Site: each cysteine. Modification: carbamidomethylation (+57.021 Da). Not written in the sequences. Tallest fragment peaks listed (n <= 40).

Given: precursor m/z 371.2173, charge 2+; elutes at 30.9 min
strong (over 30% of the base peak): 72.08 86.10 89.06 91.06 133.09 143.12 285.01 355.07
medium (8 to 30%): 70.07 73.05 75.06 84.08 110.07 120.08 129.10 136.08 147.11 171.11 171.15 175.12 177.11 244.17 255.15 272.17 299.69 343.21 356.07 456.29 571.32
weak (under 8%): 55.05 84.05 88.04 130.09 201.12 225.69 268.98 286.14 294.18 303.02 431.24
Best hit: GIDLAPR - good, 95%
PTMs: none
Calculated mass: 740.4181 Da
Mass error: +2.6 ppm
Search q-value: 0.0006
Protein's organism: Streptomyces peucetius
Peaks accounted for:
143.12,a2
86.10,Imm-L/I
70.07,Imm-P
456.29,y4
571.32,y5
171.11,b2
175.12,y1
255.15,y2-NH3
343.21,y3
272.17,y2
286.14,b3
88.04,Imm-D

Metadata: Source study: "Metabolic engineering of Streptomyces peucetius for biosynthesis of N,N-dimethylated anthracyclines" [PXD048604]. The sample was taken from Streptomyces peucetius subsp. caesius. enzyme=trypsin. Run on Q Exactive HF, fragmented with HCD.